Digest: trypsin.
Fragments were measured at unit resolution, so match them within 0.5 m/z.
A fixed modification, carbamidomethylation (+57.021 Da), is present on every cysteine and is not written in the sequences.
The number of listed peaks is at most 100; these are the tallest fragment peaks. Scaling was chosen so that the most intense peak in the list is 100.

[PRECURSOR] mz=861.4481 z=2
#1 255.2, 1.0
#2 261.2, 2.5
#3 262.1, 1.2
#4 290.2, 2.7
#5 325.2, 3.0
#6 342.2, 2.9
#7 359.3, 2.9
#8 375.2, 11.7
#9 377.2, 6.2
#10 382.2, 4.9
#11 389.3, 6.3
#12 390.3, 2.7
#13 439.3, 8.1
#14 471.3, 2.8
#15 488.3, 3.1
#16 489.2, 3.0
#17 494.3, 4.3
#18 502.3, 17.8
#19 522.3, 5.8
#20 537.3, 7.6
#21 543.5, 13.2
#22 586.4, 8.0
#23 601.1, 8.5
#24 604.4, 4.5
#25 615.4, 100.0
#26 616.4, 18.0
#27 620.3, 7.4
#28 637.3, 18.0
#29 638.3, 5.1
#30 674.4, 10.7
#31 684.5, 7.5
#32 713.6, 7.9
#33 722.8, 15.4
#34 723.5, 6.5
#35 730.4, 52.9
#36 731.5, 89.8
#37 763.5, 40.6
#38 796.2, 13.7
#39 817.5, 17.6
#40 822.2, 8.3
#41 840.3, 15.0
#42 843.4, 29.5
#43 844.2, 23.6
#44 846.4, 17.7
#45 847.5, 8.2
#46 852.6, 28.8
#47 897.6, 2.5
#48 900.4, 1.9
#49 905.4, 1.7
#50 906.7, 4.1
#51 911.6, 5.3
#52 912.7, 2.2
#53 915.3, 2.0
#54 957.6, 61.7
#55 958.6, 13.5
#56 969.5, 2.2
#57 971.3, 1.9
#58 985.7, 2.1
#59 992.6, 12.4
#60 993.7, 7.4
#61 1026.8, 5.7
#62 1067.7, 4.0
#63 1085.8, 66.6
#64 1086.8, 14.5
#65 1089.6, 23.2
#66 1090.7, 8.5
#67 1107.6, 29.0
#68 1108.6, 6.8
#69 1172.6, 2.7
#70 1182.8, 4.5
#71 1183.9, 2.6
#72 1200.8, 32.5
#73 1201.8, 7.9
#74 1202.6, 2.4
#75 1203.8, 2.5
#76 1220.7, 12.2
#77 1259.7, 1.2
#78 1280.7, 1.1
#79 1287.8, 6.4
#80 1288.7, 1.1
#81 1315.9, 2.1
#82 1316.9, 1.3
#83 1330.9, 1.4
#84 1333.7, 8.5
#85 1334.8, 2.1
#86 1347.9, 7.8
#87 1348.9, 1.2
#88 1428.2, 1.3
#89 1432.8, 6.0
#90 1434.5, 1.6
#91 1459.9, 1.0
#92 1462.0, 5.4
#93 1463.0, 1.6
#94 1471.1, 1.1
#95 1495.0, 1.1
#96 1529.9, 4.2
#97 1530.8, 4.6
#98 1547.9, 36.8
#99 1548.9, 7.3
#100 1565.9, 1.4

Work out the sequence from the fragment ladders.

Given a precursor m/z of 861.4481 and a charge of 2+, the neutral mass equals 1720.882 Da.

The y series is read from the C-terminus and starts from water plus a proton (19.018):
y2 290.2: +271.2 = a gap consistent with D + R
y3 389.3: +99.1 = V
y4 502.3: +113.0 = L/I
y5 615.4: +113.1 = L/I
y6 730.4: +115.0 = D
y8 957.6: +227.2 = a gap consistent with A + R, or K/Q + V, or L/I + N
y9 1085.8: +128.2 = K/Q
y10 1200.8: +115.0 = D
y11 1347.9: +147.1 = F
y12 1462.0: +114.1 = N
Going from the last y ion to the whole peptide (MH+): 259.9 = a gap consistent with E + M, or F + L/I, or L/I + M(+15.99), or P + Y

b ladder (N-terminus first), start = proton (1.007):
b2 261.2: +260.2 = a gap consistent with E + M, or F + L/I, or L/I + M(+15.99), or P + Y
b3 375.2: +114.0 = N
b4 522.3: +147.1 = F
b5 637.3: +115.0 = D
b 992.6: +355.3 = a gap (residues unknown)
b 1107.6: +115.0 = D
b 1220.7: +113.1 = L/I
b 1333.7: +113.0 = L/I
b 1432.8: +99.1 = V
b 1547.9: +115.1 = D
Interval from the last b ion to the full peptide (MH+ less H2O): 156.0 = R

The steps fix (260.2 Da)NFD(K/Q)(227.2 Da)DLLVDR, where a mass stands for residues that they leave open. I and L are not distinguished.

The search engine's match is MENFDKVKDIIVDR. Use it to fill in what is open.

260.2 = ME (calculated 260.083)
227.2 = VK (calculated 227.163)
Total: 1720.882 Da calculated, 1720.882 Da from the precursor.

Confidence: firm
Annotation: 290.2 is y2 | 389.3 is y3 | 502.3 is y4 | 615.4 is y5 | 730.4 is y6 | 957.6 is y8 | 1085.8 is y9 | 543.5 is y9^2+ | 1200.8 is y10 | 601.1 is y10^2+ | 1347.9 is y11 | 674.4 is y11^2+ | 1462.0 is y12 | 731.5 is y12^2+ | 796.2 is y13^2+ | 261.2 is b2 | 375.2 is b3 | 522.3 is b4 | 637.3 is b5 | 992.6 is b8 | 1107.6 is b9 | 1220.7 is b10 | 1333.7 is b11 | 1432.8 is b12 | 1547.9 is b13 | 1067.7 is y9-H2O | 1182.8 is y10-H2O | 620.3 is b5-NH3 | 846.4 is b7-H2O | 1089.6 is b9-H2O | 1529.9 is b13-H2O | 1530.8 is b13-NH3 | 494.3 is a4 | 852.6 is prec-H2O^2+ | 616.4 is y5 isotope | 638.3 is b5 isotope | 847.5 is b7-H2O isotope | 958.6 is y8 isotope | 993.7 is b8 isotope | 1086.8 is y9 isotope | 1090.7 is b9-H2O isotope | 1108.6 is b9 isotope | 1183.9 is y10-H2O isotope | 1201.8 is y10 isotope | 1334.8 is b11 isotope | 1348.9 is y11 isotope | 1463.0 is y12 isotope | 1548.9 is b13 isotope